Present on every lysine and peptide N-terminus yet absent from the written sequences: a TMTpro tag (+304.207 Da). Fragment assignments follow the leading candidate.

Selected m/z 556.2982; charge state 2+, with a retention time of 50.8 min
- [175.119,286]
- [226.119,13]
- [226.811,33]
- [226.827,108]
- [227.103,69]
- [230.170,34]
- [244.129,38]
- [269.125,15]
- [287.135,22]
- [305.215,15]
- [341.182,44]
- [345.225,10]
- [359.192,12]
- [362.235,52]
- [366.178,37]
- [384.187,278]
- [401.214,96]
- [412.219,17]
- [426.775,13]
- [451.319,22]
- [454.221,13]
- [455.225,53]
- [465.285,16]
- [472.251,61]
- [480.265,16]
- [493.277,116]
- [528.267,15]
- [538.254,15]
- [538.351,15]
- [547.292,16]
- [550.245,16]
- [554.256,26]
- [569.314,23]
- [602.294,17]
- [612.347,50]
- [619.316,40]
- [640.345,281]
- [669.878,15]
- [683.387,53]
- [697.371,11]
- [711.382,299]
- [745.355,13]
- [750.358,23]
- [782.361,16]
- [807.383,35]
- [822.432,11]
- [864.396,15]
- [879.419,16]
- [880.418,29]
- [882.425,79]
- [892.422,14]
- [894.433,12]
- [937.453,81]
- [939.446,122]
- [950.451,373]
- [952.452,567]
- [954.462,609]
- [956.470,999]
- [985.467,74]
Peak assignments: y1 +R = 175.119 | y3 +PE = 401.214 | y4 +A = 472.251 | y5 +F = 619.316 | y6 +M = 750.358 | b1 +G = 362.235 | b2 +M = 493.277 | b3 +F = 640.345 | b4 +A = 711.382 | y2-NH3 = 287.135 | y3-NH3 = 384.187 | y4-NH3 = 455.225 | y5-NH3 = 602.294 | a2 = 465.285 | a3 = 612.347 | a4 = 683.387 | precursor-H2O 2+ = 547.292 | whole tag = 305.215
Peptide: GMFAPER (high, 99%)
Molecular formula: C43[13C]7H79N11[15N]2O13S | Bond coverage: 5 of 6 | Neutral mass: 1110.582 Da | Stretches of unproven order: P5-E6

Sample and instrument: Protease: trypsin. The mass spectrometer used for acquisition was Orbitrap Fusion Lumos.